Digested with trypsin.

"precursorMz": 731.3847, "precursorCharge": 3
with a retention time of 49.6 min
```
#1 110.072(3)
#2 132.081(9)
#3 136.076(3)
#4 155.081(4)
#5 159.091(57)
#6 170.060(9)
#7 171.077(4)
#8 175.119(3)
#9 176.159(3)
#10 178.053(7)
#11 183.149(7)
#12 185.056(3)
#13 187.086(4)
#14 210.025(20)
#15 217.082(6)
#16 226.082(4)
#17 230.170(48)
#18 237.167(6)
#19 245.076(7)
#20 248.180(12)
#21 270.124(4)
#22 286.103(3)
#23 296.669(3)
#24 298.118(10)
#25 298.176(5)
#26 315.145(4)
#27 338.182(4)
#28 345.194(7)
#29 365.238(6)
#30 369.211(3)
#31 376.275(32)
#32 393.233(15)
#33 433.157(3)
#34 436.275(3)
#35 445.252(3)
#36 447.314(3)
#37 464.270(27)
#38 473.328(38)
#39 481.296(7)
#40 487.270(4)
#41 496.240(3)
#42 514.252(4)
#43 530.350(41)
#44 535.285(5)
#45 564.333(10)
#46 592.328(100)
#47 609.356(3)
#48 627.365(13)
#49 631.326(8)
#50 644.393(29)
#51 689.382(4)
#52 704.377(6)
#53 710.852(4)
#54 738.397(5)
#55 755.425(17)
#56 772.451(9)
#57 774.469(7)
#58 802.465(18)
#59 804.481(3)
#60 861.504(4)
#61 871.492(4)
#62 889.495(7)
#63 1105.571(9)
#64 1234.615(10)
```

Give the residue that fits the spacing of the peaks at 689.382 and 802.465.
The residue matching the gap of 113.083 is leucine or isoleucine (L/I), residue mass 113.084.

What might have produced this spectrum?
[+229.1629]-YAQPLSTDEWQNGPK[+229.1629]
Conf.: firm, 99%

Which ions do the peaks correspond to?
b3 592.328 | immonium W 159.091 | intact tag 230.170 | y3 530.350 | y2 473.328 | y1 376.275 | y4 644.393 | b2 464.270 | b5 802.465 | y5-NH3 755.425 | b1 393.233 | y4-NH3 627.365 | a3 564.333 | b9 1234.615 | b8 1105.571 | y5 772.451 | int DE 245.076 | b6 889.495 | a5 774.469 | a1 365.238 | y2++ 237.167 | int TD 217.082 | y7-H2O++ 535.285 | int PLS 298.176 | int PLSTD 514.252 | b6-H2O 871.492 | a6 861.504 | int GP 155.081 | b4 689.382 | int WQ 315.145 | a2 436.275 | immonium Y 136.076 | int STDE 433.157

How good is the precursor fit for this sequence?
Since the calculated m/z is 731.3845, the error works out to +0.3 ppm.